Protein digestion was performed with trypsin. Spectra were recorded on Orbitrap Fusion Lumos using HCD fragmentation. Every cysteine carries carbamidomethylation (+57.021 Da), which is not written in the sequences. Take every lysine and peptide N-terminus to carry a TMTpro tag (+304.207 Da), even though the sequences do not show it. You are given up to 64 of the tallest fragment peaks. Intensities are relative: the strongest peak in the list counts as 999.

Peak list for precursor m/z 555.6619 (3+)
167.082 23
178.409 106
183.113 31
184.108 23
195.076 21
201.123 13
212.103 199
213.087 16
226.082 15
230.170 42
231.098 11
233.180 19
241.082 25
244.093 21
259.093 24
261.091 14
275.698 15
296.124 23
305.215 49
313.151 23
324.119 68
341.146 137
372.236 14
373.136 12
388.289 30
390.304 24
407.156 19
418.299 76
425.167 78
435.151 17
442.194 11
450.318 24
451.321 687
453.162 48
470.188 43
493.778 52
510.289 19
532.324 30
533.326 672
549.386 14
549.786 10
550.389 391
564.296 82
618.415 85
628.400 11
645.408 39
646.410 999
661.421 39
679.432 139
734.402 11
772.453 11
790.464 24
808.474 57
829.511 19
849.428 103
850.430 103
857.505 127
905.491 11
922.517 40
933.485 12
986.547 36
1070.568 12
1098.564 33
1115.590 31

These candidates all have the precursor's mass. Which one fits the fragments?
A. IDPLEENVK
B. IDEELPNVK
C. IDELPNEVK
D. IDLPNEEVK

D (IDLPNEEVK).

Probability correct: 99%
Annotated peaks: internal PN-CO 184.11, internal PN 212.10, internal NE-H2O 226.08, internal EE-CO 231.10, internal EE-H2O 241.08, internal NE 244.09, internal EE 259.09, y2^2 275.70, cleaved tag 305.22, internal PNE 341.15, internal NEE 373.14, a1 390.30, b1 418.30, y1 451.32, internal PNEE 470.19, y6^2 510.29, b2 533.33, y2 550.39, a3 618.42, b3-H2O 628.40, b3 646.41, y3-H2O 661.42, y3 679.43, y4-H2O 790.46, y4 808.47, a5 829.51, b5 857.51, y5-NH3 905.49, y5 922.52, b6 986.55, b7-NH3 1098.56, b7 1115.59